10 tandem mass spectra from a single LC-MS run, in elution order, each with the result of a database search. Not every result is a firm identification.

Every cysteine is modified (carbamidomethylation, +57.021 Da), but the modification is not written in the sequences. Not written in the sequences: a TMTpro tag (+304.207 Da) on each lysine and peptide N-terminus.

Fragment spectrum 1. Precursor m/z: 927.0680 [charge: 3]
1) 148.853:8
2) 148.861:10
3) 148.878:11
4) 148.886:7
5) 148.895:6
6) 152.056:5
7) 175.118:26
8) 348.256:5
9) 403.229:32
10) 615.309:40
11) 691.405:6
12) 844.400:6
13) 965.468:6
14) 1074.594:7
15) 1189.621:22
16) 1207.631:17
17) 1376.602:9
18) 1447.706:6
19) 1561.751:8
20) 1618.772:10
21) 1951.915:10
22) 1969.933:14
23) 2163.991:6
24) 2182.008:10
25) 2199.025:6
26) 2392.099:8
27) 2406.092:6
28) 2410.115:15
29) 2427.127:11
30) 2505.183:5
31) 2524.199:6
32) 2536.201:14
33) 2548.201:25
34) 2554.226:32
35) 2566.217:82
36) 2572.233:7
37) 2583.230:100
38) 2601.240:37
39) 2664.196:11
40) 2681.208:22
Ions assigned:
175.118 y1
403.229 y3
615.309 y5
691.405 b3
965.468 y9-H3PO4
1074.594 b7-H3PO4
1189.621 b8-H3PO4
1447.706 b10-H3PO4
1561.751 b11-H3PO4
1618.772 b12-H3PO4
2163.991 b17-H3PO4
2392.099 b19-H3PO4
Top hit: RTEARSS(ph)DEENGPPSS(ph)PDLDR - low; RTEARS(ph)SDEENGPPSS(ph)PDLDR - very low
The fragments leave the site open.
Protein match: Proline-rich AKT1 substrate 1 (Akt1s1, Q9D1F4)

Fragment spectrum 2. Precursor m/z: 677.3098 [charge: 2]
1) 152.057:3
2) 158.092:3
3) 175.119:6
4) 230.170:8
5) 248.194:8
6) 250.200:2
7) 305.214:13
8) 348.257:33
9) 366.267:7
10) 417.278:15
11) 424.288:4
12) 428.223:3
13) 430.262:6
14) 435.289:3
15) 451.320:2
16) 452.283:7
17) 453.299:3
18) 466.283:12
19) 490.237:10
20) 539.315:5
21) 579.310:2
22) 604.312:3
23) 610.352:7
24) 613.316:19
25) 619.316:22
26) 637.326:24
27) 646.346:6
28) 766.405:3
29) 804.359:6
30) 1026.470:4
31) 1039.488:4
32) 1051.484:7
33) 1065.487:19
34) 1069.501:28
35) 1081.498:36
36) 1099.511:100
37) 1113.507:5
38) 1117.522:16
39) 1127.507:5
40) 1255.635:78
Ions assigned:
158.092 y1-NH3
175.119 y1
305.214 whole tag
424.288 a1
452.283 b1
490.237 y6
539.315 b2
610.352 b3
766.405 b5-H3PO4
804.359 y10-H3PO4
Top hit: FSASS(ph)GGGGSR - low; FSAS(ph)SGGGGSR - very low
The fragments leave the site open.
Protein match: Eukaryotic translation initiation factor 4 gamma 2 (Eif4g2, Q62448)

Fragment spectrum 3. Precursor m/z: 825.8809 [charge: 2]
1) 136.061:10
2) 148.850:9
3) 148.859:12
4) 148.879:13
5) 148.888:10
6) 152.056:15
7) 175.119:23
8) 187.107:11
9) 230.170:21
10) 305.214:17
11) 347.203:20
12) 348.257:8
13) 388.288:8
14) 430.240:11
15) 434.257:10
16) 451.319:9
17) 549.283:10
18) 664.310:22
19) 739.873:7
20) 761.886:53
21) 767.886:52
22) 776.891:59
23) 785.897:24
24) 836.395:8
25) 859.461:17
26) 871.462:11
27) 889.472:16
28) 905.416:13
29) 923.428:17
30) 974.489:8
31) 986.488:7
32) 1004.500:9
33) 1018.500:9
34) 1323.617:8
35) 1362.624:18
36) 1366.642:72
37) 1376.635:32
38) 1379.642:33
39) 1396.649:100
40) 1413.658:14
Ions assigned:
175.119 y1
305.214 whole tag
347.203 y3
430.240 y4-H3PO4
434.257 b1
549.283 b2
664.310 b3
776.891 p-H3PO4++
836.395 b5
889.472 y9-H3PO4
905.416 b6-H2O
923.428 b6
1004.500 y10-H3PO4
1018.500 b7-H2O
Top hit: EDDTASIST(ph)ATR - fairly high; EDDTASIS(ph)TATR - very low
The fragments leave the site open.
Protein match: Kin of IRRE-like protein 1 (Kirrel1, Q80W68)

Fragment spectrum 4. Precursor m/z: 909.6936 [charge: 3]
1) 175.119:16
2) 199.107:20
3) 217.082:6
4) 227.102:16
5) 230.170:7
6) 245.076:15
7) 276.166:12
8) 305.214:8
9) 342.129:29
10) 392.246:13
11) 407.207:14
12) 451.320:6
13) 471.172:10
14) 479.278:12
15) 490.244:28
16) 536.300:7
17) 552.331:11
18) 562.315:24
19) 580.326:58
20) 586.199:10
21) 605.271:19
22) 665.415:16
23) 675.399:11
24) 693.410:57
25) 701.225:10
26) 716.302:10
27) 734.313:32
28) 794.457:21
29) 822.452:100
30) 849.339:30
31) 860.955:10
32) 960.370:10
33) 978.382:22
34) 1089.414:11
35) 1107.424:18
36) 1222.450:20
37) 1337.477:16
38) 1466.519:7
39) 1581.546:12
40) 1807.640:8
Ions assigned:
175.119 y1
199.107 internal EP-CO
217.082 internal ED-CO
227.102 internal EP
245.076 internal ED
276.166 y2
305.214 whole tag
342.129 internal PED
392.246 b1
407.207 y3
471.172 internal EPED
479.278 b2
490.244 y4-H3PO4
552.331 a3
562.315 b3-H2O
580.326 b3
586.199 internal PEDED
605.271 y5-H3PO4
665.415 a4
675.399 b4-H2O
693.410 b4
701.225 internal PEDEDD
734.313 y6-H3PO4
794.457 a5
822.452 b5
849.339 y7-H3PO4
978.382 y8-H3PO4
1107.424 y9-H3PO4
1222.450 y10-H3PO4
1337.477 y11-H3PO4
1466.519 y12-H3PO4
1581.546 y13-H3PO4
1807.640 y15-H3PO4
Top hit: SSTLEPEDEDDEEDEDT(ph)MTR - high
Protein match: Protein eva-1 homolog B (Eva1b, Q8K2Y3)

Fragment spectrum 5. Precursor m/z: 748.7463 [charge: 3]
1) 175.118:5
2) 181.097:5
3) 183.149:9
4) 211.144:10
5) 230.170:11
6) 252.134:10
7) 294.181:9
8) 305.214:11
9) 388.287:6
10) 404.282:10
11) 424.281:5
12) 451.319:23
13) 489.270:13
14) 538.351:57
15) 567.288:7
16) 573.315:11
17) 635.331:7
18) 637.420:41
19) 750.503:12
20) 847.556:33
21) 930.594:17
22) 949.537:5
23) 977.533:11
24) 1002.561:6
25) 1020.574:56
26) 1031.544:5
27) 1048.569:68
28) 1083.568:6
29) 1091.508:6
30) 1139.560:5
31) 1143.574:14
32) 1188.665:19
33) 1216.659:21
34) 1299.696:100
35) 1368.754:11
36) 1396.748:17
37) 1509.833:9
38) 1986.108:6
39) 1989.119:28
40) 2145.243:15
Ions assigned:
183.149 internal PL-CO
211.144 internal PL
305.214 whole tag
424.281 y5++
451.319 y1
489.270 b6++
538.351 y2
573.315 b8++
637.420 y3
750.503 y4
847.556 y5
930.594 y6-H3PO4
949.537 a6
977.533 b6
1020.574 a7
1031.544 b7-NH3
1048.569 b7
1188.665 a9
1216.659 b9
1299.696 b10-H3PO4
1396.748 b11-H3PO4
1509.833 b12-H3PO4
Top hit: REQTASAPAT(ph)PLVSK - high
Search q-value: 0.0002
Protein match: Cordon-bleu protein-like 1 (Cobll1, Q3UMF0)

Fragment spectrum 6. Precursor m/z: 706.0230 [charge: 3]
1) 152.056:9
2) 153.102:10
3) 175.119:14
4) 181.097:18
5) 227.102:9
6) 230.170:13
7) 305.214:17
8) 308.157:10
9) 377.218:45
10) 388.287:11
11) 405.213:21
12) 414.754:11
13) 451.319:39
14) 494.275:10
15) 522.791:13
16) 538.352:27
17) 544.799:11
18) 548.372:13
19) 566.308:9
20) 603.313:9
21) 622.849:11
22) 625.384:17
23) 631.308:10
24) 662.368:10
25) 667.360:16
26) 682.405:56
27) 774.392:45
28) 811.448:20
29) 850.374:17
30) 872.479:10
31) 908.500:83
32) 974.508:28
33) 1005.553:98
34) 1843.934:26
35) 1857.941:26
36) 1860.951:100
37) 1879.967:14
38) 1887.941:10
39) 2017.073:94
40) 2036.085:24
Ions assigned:
175.119 y1
305.214 whole tag
414.754 b5-H3PO4++
522.791 b7-H3PO4++
566.308 b8-H3PO4++
622.849 b9-H3PO4++
774.392 y6
974.508 y8
1843.934 b14-H3PO4
Top hit: LRGQS(ph)TDSLPQTICR - fairly high; LRGQST(ph)DSLPQTICR - very low
The fragments leave the site open.
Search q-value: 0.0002
Protein match: FERM domain-containing protein 6 (Frmd6, Q8C0V9)

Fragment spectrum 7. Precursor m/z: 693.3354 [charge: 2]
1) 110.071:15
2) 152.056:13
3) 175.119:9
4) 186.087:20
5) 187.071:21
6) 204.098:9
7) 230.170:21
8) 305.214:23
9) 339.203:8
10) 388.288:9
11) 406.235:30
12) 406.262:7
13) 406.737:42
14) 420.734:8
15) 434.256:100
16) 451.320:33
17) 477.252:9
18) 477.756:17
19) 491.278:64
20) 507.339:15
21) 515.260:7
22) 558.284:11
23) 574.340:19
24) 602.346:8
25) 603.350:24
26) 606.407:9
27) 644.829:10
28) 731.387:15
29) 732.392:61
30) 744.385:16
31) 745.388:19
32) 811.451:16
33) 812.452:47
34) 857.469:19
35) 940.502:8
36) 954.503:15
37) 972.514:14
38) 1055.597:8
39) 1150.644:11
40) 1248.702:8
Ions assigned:
186.087 y2-H2O
187.071 y2-NH3
204.098 y2
305.214 whole tag
406.262 a1
434.256 b1
491.278 b2
744.385 b5-H3PO4
857.469 b6-H3PO4
Top hit: EGPSS(ph)LNLQG - low; EGPS(ph)SLNLQG - low
The fragments leave the site open.
Protein match: Clustered mitochondria protein homolog (Cluh, Q5SW19)

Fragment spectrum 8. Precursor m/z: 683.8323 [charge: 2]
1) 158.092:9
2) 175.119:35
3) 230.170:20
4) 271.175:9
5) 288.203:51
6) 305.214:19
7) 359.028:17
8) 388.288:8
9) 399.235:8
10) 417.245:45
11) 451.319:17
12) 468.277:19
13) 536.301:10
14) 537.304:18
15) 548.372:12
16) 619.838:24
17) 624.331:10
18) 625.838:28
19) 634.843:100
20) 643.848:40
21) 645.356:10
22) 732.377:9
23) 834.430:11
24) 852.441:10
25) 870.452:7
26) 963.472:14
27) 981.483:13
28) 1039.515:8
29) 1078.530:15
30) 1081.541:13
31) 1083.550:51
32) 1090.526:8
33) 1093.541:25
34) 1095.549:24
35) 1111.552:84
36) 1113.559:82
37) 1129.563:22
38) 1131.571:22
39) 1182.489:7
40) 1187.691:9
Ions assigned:
158.092 y1-NH3
175.119 y1
271.175 y2-NH3
288.203 y2
305.214 whole tag
399.235 y3-H2O
417.245 y3
468.277 b1
537.304 b2-H3PO4
624.331 b3-H3PO4
634.843 p-H3PO4++
645.356 y5
852.441 b5-H3PO4
981.483 b6-H3PO4
Top hit: YS(ph)SLDELR - fairly high; YSS(ph)LDELR - very low
The fragments leave the site open.
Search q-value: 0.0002
Protein match: Gag protein (gag, Q7TQ39)

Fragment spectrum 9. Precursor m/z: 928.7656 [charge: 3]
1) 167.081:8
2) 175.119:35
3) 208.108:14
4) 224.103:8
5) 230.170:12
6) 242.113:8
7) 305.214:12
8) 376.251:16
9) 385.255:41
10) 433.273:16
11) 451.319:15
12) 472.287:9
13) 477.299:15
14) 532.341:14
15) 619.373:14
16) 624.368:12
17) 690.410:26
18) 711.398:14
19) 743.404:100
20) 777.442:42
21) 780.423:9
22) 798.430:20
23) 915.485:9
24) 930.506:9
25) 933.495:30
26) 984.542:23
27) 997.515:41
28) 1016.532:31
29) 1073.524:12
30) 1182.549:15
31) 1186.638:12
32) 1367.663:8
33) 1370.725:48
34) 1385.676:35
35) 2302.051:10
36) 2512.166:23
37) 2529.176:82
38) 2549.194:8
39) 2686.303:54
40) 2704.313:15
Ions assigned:
175.119 y1
305.214 whole tag
376.251 b1
385.255 y3
477.299 b2
624.368 b3
711.398 b4
780.423 b5-H2O
798.430 b5
997.515 y10-H3PO4
1073.524 b8
1385.676 y14-H3PO4
2302.051 b21-H3PO4
Top hit: ATFSSMSGLDSVSDSGEGRGS(ph)PLR - low; ATFSSMSGLDSVSDS(ph)GEGRGSPLR - very low
The fragments leave the site open.
Protein match: LIM domain only 7 (Lmo7, A0AAQ4VMW3)

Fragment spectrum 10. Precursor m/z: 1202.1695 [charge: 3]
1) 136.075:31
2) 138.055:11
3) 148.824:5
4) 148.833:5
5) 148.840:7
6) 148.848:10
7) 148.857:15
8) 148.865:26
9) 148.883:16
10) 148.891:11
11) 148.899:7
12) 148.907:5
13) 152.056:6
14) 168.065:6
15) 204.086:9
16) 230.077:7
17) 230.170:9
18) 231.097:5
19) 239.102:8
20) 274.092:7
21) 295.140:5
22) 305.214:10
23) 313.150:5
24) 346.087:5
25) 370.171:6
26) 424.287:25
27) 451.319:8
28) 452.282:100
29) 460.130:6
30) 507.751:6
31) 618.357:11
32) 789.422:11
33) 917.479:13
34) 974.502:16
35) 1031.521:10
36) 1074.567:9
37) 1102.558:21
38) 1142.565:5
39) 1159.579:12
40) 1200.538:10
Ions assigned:
136.075 immonium Y
230.077 internal DN
231.097 internal TE
239.102 y2
295.140 internal PSQ-H2O
305.214 whole tag
313.150 internal PSQ
346.087 internal DDD
370.171 internal GPSQ
424.287 a1
452.282 b1
460.130 internal DNDD
618.357 b3-H3PO4
789.422 b5-H3PO4
917.479 b6-H3PO4
974.502 b7-H3PO4
1031.521 b8-H3PO4
1102.558 b9-H3PO4
1159.579 b10-H3PO4
1200.538 b9
Top hit: FPS(ph)GNQGGAGPSQGSGGGTGGSVYTEDNDDDLYG - fairly high
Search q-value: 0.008
Protein match: Transitional endoplasmic reticulum ATPase (Vcp, Q01853)

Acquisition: The sample comes from Mus musculus. Sample details: material: chondrocytes; extract: phosphopeptide enriched (Fe-NTA); fraction: 09. The peptides result from digestion with trypsin. The experiment used Orbitrap Fusion Lumos as its mass spectrometer.